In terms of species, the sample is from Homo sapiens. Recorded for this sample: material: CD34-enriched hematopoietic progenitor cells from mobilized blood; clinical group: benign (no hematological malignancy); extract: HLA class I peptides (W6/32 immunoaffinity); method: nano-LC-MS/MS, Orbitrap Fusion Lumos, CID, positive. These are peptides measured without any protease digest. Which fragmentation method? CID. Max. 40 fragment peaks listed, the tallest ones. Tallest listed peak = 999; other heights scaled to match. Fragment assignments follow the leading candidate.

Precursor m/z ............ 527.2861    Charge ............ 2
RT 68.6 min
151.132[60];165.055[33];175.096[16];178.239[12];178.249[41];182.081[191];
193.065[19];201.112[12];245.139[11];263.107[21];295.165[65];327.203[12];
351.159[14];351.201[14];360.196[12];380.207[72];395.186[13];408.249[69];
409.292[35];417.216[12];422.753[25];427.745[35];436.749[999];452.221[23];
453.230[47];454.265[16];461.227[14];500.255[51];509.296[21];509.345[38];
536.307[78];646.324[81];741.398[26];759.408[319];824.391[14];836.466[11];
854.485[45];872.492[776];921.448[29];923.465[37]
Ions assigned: {"182.08": "y1 +Y", "295.17": "y2 +L", "408.25": "y3 +L", "536.31": "y4 +Q", "360.20": "b3 +VM[Oxidation]L", "417.22": "b4 +G", "646.32": "b6 +TQ", "759.41": "b7 +L", "872.49": "b8 +L", "454.27": "b5-CH4SO", "500.26": "b5-H2O", "741.40": "b7-H2O", "854.49": "b8-H2O"}
Assignment: VM[Oxidation]LGTQLLY (0.99)
PTMs: oxidation on M2
Monoisotopic mass: 1052.5576 Da
Stretches of unproven order: V1-L3